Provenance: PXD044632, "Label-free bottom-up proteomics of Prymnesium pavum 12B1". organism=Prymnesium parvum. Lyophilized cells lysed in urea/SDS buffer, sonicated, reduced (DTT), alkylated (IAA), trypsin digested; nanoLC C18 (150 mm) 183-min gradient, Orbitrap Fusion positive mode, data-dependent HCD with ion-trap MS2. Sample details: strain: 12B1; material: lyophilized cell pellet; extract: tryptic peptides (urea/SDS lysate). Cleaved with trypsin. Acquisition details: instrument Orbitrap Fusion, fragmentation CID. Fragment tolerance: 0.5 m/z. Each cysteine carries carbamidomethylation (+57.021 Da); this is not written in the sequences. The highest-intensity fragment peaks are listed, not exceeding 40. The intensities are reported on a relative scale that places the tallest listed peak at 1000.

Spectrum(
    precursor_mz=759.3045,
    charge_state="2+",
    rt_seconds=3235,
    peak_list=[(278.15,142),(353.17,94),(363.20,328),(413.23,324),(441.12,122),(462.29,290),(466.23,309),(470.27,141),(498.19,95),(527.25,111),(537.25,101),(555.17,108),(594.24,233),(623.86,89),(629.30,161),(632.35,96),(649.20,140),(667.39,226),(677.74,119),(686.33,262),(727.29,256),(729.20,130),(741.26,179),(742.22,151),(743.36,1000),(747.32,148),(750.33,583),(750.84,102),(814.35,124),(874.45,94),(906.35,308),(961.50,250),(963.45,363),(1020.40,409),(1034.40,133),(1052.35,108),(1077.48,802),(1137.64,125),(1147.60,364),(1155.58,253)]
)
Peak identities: b3 (278.15), y7-H2O²⁺ (363.20), a4 (413.23), b4 (441.12), y4 (466.23), a5 (470.27), b5 (498.19), a6 (527.25), b6-H2O (537.25), b6 (555.17), b7-H2O (594.24), y5 (629.30), y13²⁺ (649.20), y14²⁺ (677.74), y6 (686.33), y7 (743.36), a8 (747.32), p-H2O²⁺ (750.33), b9-H2O (814.35), y8 (906.35), y9 (963.45), y10 (1020.40), b11-H2O (1034.40), b11 (1052.35), y11 (1077.48)
Best match: YGGYGGGYGGYGM[Oxidation]SR - firm, 99%
Error: -6.4 ppm
Share of listed intensity explained: 71%
Backbone bonds with an ion: 11 of 14
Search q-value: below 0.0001
Source protein: Uncharacterized protein (AB1Y20_014688, A0AB34IBK7)
Species: Prymnesium parvum
Measured neutral mass: 1516.594 Da